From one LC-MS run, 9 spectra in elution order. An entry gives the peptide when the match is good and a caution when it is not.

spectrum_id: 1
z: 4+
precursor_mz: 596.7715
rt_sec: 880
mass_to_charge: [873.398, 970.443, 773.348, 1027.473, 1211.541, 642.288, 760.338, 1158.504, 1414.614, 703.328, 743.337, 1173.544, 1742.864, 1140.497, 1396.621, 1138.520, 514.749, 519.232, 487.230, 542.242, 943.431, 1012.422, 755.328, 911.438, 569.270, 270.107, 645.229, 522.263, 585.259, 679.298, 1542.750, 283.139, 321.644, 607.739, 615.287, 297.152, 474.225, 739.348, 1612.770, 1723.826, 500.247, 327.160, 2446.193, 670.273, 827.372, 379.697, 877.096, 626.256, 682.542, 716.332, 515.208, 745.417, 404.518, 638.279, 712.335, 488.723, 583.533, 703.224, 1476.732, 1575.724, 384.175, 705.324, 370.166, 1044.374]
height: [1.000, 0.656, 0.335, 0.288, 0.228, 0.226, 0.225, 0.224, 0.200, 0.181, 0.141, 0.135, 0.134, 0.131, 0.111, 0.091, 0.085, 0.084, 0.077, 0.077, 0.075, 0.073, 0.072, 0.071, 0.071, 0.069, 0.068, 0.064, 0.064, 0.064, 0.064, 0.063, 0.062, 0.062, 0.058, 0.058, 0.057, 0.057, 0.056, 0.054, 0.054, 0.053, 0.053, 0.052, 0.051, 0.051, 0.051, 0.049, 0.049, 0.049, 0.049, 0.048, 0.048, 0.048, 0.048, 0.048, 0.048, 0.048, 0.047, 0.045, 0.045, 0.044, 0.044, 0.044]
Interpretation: GETGNKGEP[Oxidation]GSAGAQGPP[Oxidation]GPSGEEGK, very weak, 35%
Fragment ions: 873.398 -> y_9, 970.443 -> y_10, 773.348 -> b_8, 1027.473 -> y_11, 1211.541 -> b_14-H2O, 642.288 -> y_14^2, 760.338 -> y_8, 1158.504 -> b_13, 1414.614 -> b_16, 703.328 -> y_7, 1140.497 -> b_13-H2O, 1396.621 -> b_16-H2O, 1138.520 -> y_12-NH3, 519.232 -> y_5, 542.242 -> b_12-H2O^2, 1012.422 -> b_11-H2O, 755.328 -> b_8-H2O, 569.270 -> b_6-H2O, 270.107 -> b_3-H2O, 679.298 -> b_15^2, 283.139 -> QGP internal, 712.335 -> y_16-H2O^2

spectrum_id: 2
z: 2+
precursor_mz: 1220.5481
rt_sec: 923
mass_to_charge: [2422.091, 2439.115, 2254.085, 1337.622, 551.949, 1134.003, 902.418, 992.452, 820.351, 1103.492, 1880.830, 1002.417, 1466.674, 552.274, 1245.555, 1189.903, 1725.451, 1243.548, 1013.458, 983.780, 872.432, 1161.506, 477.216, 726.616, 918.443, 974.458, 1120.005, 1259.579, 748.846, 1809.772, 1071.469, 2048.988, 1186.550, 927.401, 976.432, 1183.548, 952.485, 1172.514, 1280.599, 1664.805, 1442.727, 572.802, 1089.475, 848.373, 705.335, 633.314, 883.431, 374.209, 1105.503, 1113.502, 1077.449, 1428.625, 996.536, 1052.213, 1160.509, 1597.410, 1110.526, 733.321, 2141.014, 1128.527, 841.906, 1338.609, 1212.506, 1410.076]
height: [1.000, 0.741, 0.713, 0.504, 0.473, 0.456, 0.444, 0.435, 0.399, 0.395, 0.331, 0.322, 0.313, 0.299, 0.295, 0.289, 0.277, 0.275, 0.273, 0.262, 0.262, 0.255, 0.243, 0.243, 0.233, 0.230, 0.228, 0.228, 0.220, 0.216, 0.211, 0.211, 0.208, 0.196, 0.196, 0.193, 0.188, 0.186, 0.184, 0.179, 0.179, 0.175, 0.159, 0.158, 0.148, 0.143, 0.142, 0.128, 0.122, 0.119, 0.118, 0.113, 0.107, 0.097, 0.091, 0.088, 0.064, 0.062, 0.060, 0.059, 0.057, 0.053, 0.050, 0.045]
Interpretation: GEP[Oxidation]GPQGHAGAQGPP[Oxidation]GPP[Oxidation]GNNGSP[Oxidation]GGK, very weak, 35%
Fragment ions: 2254.085 -> y_25, 1337.622 -> y_15, 1103.492 -> b_12, 1013.458 -> y_11, 1183.548 -> y_13, 1280.599 -> y_14, 1664.805 -> y_19, 374.209 -> y_4, 1160.509 -> b_13, 2141.014 -> y_24

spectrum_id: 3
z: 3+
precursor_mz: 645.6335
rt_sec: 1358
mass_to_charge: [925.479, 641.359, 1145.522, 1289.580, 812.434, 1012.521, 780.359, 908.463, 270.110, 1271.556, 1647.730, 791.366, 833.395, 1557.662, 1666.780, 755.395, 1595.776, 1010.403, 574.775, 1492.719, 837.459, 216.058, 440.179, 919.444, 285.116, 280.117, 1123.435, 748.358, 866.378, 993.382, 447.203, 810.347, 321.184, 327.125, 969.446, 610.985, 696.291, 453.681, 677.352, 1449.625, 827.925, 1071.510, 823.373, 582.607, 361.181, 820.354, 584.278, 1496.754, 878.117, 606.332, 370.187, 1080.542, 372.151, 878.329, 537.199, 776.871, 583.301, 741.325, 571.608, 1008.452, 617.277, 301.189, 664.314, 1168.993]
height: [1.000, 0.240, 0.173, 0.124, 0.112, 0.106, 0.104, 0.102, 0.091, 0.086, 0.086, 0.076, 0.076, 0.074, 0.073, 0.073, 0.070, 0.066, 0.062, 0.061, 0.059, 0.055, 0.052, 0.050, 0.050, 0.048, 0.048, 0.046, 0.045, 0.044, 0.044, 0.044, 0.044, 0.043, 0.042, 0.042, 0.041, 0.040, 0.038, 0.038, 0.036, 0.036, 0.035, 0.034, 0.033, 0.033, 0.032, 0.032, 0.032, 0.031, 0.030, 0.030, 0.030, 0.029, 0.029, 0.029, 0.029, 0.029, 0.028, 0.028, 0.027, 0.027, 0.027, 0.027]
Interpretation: DGPP[Oxidation]GPAGNSGSP[Oxidation]GNP[Oxidation]GVAGPK, weak, 40%
Fragment ions: 925.479 -> y_10, 641.359 -> y_7, 812.434 -> y_9, 1012.521 -> y_11, 908.463 -> y_10-NH3, 270.110 -> b_3, 833.395 -> y_19^2, 755.395 -> y_8, 1010.403 -> b_12, 440.179 -> b_5, 748.358 -> y_17^2, 866.378 -> b_10, 993.382 -> b_12-NH3, 321.184 -> y_7^2, 372.151 -> SP[Oxidation]GN internal, 776.871 -> y_18^2, 301.189 -> y_3, 664.314 -> y_15^2

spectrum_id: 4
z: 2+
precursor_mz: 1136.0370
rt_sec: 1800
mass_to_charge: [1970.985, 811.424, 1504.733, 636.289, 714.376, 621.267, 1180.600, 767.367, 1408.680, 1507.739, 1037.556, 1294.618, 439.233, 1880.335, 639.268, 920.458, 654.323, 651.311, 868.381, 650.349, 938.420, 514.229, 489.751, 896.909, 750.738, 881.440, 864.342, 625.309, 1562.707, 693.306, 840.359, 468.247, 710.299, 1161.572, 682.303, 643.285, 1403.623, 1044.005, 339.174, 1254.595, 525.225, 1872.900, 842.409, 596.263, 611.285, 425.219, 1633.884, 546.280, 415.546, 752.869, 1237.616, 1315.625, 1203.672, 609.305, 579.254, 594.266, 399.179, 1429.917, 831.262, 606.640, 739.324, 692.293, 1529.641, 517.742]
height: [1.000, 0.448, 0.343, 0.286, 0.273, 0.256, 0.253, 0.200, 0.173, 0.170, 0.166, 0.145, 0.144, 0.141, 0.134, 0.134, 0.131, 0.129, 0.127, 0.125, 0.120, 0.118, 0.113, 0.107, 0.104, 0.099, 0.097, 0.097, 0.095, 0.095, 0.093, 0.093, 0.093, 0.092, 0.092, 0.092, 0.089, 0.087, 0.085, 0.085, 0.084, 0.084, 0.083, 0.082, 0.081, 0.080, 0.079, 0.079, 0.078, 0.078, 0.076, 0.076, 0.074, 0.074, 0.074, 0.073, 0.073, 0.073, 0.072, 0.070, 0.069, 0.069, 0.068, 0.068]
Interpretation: GEGGPP[Oxidation]GAAGPP[Oxidation]GGSGPAGPP[Oxidation]GP[Oxidation]QGVK, very weak, 30%
Fragment ions: 1970.985 -> y_23, 811.424 -> y_8, 1504.733 -> y_17, 714.376 -> y_7, 621.267 -> b_8-H2O, 1180.600 -> y_13, 1294.618 -> y_15, 639.268 -> b_8, 710.299 -> b_9, 1403.623 -> b_18, 752.869 -> y_17^2, 1237.616 -> y_14, 692.293 -> b_9-H2O

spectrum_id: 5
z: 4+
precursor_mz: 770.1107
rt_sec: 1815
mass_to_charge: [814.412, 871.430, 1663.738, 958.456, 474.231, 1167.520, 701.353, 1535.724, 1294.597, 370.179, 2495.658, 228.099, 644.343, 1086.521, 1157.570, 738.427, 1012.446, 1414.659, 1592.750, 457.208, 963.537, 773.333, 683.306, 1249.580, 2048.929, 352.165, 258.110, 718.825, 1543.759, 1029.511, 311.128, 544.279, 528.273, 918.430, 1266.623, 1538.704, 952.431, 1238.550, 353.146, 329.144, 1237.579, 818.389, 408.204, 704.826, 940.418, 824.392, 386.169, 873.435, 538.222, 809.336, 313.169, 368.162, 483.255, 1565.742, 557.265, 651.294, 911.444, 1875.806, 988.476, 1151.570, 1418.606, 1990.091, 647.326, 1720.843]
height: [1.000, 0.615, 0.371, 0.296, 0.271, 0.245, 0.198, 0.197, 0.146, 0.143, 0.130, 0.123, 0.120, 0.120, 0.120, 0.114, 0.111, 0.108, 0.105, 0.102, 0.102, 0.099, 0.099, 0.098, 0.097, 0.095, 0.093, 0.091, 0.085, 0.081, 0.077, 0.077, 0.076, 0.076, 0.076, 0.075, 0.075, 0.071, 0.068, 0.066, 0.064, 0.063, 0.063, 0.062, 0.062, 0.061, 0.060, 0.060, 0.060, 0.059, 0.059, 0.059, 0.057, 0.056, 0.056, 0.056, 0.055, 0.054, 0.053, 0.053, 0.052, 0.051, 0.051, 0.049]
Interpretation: GPSGAP[Oxidation]GPDGNKGEAGAVGAP[Oxidation]GSAGASGP[Oxidation]GGLP[Oxidation]GER, very weak, 35%
Fragment ions: 814.412 -> y_8, 871.430 -> y_9, 1663.738 -> b_20, 958.456 -> y_10, 474.231 -> y_4, 701.353 -> y_7, 1535.724 -> b_18, 370.179 -> b_5, 228.099 -> GP[Oxidation]G internal, 644.343 -> y_6, 1086.521 -> y_12, 1157.570 -> y_13, 1414.659 -> y_16, 1592.750 -> b_19, 457.208 -> y_4-NH3, 683.306 -> b_16^2, 2048.929 -> b_25, 352.165 -> b_5-H2O, 258.110 -> GEA internal, 718.825 -> b_17^2, 1029.511 -> y_11, 952.431 -> b_23-NH3^2, 329.144 -> SGAP[Oxidation] internal, 386.169 -> P[Oxidation]GSAG internal, 809.336 -> b_10, 1418.606 -> b_17-H2O

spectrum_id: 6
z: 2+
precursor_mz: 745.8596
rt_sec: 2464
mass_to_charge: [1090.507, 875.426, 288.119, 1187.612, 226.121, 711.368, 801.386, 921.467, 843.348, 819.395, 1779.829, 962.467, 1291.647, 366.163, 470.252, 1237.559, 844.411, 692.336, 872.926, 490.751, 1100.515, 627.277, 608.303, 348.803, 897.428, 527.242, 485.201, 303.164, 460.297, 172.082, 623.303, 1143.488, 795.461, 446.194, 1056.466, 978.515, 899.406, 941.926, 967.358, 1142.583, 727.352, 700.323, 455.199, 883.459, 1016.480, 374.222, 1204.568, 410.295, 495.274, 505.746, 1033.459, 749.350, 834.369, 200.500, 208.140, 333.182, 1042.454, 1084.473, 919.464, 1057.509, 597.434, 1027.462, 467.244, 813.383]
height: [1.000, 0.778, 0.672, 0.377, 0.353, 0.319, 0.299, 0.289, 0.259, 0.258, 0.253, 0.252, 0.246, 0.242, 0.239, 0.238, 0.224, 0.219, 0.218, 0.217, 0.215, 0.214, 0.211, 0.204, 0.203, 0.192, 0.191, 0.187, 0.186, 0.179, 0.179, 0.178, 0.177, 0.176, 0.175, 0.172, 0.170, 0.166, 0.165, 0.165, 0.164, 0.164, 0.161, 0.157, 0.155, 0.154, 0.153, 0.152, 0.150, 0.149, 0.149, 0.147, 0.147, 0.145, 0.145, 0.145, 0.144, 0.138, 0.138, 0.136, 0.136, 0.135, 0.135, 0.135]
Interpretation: TGEIGASGPP[Oxidation]GFAGEK, very weak, 35%
Fragment ions: 1090.507 -> y_12, 875.426 -> y_9, 288.119 -> b_3, 801.386 -> y_8-NH3, 962.467 -> y_10, 608.303 -> y_6, 1016.480 -> y_11-NH3, 333.182 -> y_3

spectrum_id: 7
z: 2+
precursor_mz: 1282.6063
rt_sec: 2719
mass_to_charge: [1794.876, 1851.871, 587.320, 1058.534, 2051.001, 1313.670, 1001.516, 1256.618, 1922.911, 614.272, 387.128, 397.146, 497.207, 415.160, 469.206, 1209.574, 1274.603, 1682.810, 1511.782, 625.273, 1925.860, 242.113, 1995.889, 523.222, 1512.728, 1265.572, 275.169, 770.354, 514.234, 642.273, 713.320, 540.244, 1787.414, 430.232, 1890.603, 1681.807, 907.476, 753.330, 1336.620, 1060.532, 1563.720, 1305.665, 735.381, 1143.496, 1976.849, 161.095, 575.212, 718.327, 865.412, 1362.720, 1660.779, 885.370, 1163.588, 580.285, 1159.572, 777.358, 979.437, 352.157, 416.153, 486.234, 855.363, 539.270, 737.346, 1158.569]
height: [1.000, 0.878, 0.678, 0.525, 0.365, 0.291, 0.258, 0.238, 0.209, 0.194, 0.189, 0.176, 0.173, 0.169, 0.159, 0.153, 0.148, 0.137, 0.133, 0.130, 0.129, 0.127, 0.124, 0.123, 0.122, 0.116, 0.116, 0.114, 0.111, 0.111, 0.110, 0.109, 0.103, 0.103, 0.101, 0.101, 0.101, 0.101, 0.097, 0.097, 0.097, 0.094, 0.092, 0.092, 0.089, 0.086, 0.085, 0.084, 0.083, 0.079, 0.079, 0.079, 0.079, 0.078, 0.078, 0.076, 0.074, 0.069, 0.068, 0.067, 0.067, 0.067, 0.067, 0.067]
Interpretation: GNDGAVGAAGP[Oxidation]P[Oxidation]GPTGPTGPP[Oxidation]GFP[Oxidation]GAAGAK, very weak, 35%
Fragment ions: 1794.876 -> y_20, 1851.871 -> y_21, 587.320 -> y_7, 1058.534 -> y_12, 2051.001 -> y_24, 1313.670 -> y_15, 1001.516 -> y_11, 1256.618 -> y_14, 1922.911 -> y_22, 397.146 -> b_5-H2O, 497.207 -> b_6-NH3, 415.160 -> b_5, 1682.810 -> y_19 isotope, 1511.782 -> y_17, 625.273 -> b_8-NH3, 242.113 -> AGP[Oxidation] internal, 275.169 -> y_3, 770.354 -> b_10, 514.234 -> b_6, 642.273 -> b_8, 713.320 -> b_9, 1681.807 -> y_19, 753.330 -> b_10-NH3, 1563.720 -> b_19, 1660.779 -> b_20, 1159.572 -> y_13, 979.437 -> b_12-NH3, 486.234 -> a_6

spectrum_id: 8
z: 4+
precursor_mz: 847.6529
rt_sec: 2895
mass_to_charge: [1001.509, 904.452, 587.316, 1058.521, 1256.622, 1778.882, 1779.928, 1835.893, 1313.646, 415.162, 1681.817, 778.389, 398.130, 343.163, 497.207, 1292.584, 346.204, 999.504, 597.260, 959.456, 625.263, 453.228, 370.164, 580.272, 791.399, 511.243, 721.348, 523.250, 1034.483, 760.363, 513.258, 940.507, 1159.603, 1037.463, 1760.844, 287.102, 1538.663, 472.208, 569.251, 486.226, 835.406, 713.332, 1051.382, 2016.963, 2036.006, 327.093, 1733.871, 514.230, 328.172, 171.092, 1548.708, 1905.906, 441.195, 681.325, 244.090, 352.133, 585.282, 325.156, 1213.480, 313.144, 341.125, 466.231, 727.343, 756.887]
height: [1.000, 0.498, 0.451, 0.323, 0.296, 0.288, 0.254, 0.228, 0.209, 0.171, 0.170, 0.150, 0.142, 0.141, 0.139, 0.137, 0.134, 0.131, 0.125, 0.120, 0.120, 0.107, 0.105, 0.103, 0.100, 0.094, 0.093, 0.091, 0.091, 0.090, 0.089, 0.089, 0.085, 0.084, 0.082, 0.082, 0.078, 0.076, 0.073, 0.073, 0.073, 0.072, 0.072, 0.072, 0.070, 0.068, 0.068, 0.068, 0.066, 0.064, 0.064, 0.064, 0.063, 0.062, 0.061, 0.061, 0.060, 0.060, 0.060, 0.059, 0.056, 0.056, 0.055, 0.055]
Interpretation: no peptide assigned

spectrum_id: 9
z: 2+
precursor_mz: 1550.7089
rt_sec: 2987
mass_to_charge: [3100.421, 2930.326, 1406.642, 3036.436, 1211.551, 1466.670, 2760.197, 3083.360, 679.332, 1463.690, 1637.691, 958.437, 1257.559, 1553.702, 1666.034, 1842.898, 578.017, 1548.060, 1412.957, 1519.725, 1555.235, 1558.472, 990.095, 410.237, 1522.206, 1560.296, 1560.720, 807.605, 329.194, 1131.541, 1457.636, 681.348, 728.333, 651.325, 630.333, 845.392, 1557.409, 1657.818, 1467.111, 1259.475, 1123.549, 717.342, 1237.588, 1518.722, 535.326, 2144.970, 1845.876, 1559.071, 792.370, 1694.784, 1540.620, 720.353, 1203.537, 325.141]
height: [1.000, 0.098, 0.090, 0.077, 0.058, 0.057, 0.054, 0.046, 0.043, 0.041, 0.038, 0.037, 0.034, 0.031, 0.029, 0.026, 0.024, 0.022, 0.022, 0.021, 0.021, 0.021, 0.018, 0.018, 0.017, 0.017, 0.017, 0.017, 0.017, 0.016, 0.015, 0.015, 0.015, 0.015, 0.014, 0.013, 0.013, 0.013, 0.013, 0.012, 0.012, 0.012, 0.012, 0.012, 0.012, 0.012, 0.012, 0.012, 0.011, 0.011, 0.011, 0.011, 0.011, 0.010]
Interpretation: GLP[Oxidation]GPP[Oxidation]GAP[Oxidation]GPQGFQGPPGEP[Oxidation]GEP[Oxidation]GASGP[Oxidation]MGPR, very weak, 30%
Fragment ions: 3100.421 -> precursor, 2930.326 -> y_31, 1406.642 -> b_15, 1211.551 -> y_25^2, 2760.197 -> y_29, 679.332 -> b_8, 1463.690 -> b_16, 1637.691 -> y_17, 958.437 -> y_10, 1257.559 -> y_13, 1522.206 -> y_32^2, 1560.720 -> b_17, 329.194 -> y_3, 1131.541 -> b_13, 845.392 -> y_9, 1657.818 -> b_18, 717.342 -> y_7

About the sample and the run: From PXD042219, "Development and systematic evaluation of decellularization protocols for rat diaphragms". The biological material was derived from Rattus norvegicus. Digest: trypsin. Recorded on impact II.